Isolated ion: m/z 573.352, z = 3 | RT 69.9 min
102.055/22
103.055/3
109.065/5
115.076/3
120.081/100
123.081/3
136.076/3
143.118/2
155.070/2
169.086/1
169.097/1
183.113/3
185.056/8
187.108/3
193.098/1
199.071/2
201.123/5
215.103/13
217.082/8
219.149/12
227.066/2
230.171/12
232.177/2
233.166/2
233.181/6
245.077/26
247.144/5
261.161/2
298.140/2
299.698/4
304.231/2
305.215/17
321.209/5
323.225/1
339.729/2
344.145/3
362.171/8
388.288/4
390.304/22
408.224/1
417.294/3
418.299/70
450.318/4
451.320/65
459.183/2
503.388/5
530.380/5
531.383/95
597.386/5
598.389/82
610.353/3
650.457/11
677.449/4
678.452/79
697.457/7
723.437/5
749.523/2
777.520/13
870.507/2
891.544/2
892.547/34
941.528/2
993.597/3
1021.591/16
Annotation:
451.320: y1 +K[TMTpro]
598.389: y2 +F
299.698: y2^2
697.457: y3 +V
941.528: y5 +DE
418.299: b1 +[TMTpro]-I
531.383: b2 +I
678.452: b3 +F
777.520: b4 +V
892.547: b5 +D
1021.591: b6 +E
390.304: a1
503.388: a2
650.457: a3
749.523: a4
993.597: a6
187.108: internal-VD-CO
215.103: internal-VD
217.082: internal-DE-CO
219.149: internal-FV-CO
227.066: internal-DE-H2O
233.166: internal-IF-CO
245.077: internal-DE
247.144: internal-FV
261.161: internal-IF
344.145: internal-VDE
362.171: internal-FVD
102.055: Imm-E
120.081: Imm-F
305.215: intact tag
ID: [TMTpro]-IIFVDEVFK[TMTpro]
Confidence in the match: 99%
Modifications: a TMTpro tag on the N-terminus and a TMTpro tag on K9 | Bonds covered: 8 of 8 | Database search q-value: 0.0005 | Taxon: Homo sapiens

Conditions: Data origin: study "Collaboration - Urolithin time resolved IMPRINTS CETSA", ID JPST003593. Sample origin: Homo sapiens. Experimental condition: strain: HEK293; material: cells; fraction: 18. The proteins had been digested by trypsin. Instrument used: Q Exactive. Fragmentation used: HCD.